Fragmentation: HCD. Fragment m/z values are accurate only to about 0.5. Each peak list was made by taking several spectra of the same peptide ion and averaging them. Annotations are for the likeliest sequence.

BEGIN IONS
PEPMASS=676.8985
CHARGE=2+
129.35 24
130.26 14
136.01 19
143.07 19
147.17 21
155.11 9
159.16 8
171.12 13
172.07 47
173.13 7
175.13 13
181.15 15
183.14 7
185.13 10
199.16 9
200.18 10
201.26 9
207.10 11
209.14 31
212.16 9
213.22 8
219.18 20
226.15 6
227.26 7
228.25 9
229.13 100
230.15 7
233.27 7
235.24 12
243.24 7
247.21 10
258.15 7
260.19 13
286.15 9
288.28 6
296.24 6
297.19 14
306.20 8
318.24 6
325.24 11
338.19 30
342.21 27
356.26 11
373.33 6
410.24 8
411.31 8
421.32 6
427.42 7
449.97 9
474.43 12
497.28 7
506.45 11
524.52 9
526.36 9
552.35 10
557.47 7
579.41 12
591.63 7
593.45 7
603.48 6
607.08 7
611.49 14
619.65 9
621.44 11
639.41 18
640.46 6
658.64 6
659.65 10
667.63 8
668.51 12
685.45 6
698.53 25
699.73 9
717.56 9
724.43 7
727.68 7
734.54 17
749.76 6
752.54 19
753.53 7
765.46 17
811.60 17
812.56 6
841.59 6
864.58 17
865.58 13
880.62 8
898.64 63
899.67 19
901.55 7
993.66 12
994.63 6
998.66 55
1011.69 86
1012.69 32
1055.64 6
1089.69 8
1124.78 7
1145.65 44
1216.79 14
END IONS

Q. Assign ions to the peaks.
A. 147.17 = y1, 260.19 = y2, 373.33 = y3, 474.43 = y4, 611.49 = y5, 698.53 = y6, 811.60 = y7, 898.64 = y8, 449.97 = y8++, 1011.69 = y9, 506.45 = y9++, 1124.78 = y10, 591.63 = y11++, 172.07 = b2, 229.13 = b3, 342.21 = b4, 243.24 = y2-NH3, 593.45 = y5-H2O, 880.62 = y8-H2O, 993.66 = y9-H2O, 155.11 = b2-NH3, 212.16 = b3-NH3, 325.24 = b4-NH3, 724.43 = b8-H2O, 427.42 = a5, 812.56 = y7 iso1, 899.67 = y8 iso1, 1012.69 = y9 iso1

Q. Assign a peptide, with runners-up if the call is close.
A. NGGILSLSHTILK [near certain]